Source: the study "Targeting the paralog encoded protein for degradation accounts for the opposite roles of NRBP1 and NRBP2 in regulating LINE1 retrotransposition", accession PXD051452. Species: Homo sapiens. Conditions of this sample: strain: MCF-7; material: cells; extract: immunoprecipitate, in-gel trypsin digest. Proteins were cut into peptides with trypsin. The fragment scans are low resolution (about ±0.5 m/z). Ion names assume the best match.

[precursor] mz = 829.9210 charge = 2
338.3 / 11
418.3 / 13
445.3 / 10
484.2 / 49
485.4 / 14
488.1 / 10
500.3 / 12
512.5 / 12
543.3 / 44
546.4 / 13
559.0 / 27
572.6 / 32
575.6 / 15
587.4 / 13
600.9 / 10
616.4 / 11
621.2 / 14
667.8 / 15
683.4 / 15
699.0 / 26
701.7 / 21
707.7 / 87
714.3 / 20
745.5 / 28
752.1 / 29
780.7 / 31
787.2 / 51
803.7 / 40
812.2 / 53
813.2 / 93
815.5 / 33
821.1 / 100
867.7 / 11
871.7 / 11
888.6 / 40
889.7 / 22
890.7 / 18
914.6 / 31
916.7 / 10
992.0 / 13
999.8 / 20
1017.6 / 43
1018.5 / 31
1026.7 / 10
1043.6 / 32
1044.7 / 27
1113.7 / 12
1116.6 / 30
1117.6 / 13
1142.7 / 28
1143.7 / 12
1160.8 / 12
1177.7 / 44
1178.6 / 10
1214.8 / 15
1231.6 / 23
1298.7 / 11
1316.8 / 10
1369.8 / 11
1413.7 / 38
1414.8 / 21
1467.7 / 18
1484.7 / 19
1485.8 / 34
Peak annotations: no assignments
Potential peptides: unidentified